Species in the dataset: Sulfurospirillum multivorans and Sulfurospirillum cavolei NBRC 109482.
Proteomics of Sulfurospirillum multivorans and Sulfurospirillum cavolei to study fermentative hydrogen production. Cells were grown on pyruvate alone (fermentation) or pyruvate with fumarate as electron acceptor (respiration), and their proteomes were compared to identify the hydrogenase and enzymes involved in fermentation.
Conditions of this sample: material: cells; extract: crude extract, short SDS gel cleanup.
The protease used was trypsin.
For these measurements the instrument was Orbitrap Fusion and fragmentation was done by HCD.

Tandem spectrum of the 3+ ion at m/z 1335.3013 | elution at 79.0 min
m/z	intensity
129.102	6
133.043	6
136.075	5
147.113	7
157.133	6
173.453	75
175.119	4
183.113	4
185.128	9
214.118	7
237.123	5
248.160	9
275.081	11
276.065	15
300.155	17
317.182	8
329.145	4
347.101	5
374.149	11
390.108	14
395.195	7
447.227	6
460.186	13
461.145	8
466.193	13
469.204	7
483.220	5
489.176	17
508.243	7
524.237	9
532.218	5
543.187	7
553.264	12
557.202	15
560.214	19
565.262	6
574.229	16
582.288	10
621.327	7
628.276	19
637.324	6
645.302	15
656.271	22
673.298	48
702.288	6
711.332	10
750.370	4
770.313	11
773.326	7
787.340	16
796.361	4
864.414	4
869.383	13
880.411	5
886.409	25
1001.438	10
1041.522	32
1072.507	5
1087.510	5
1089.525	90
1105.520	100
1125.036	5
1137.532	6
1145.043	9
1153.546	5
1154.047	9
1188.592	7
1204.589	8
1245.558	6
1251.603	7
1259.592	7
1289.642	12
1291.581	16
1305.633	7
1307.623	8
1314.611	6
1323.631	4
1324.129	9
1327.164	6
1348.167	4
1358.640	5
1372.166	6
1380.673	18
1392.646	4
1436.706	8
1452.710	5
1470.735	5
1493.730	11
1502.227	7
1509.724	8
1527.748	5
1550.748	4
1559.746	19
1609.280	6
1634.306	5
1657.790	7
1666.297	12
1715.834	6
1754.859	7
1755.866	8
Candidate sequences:
1. LADC(cam)NVNVDMIIQNVGHDGTTNLGFTVPQNELEM(ox)TK, confident, 99%
Modified residues: carbamidomethylation on C4 and oxidation on M34
Theoretical neutral mass: 4002.8762 Da
Mass error: +1.5 ppm
Intensity explained: 61%
Organism: Sulfurospirillum multivorans
Peak annotations:
1105.520  y9
673.298  b6
1041.522  y9-CH4SO
886.409  b8
656.271  b6-NH3
1559.746  y28 2+
489.176  internal DC(cam)NV
300.155  b3
574.229  b5
787.340  b7
557.202  b5-NH3
276.065  internal DC(cam)
645.302  a6
390.108  internal DC(cam)N
460.186  b4
869.383  b8-NH3
1666.297  y30 2+
553.264  y9 2+
1493.730  y27-NH3 2+
275.081  internal C(cam)N
374.149  internal C(cam)NV
770.313  b7-NH3
582.288  internal PQNEL
711.332  internal PQNELE
1001.438  b9
248.160  y2
185.128  b2
524.237  y4
1324.129  y24 2+ M+1
1509.724  y13
1204.589  y10
461.145  internal ADC(cam)N
1436.706  y26 2+
1305.633  y11
469.204  internal PQNE
395.195  y3
1502.227  y27 2+
1259.592  y23 2+
214.118  internal NV
1657.790  y30-NH3 2+
147.113  y1
637.324  y5
129.102  y1-H2O
1245.558  b11
1715.834  y31 2+
133.043  imm. C(cam)
1609.280  y29 2+
1314.611  y24-H2O 2+
157.133  a2
1358.640  b12
1452.710  y12
880.411  y7
347.101  internal ADC(cam)
1634.306  y30-CH4SO 2+
1527.748  y28-CH4SO 2+
1087.510  y9-H2O
1323.631  y24 2+
329.145  internal NVD
1550.748  y28-H2O 2+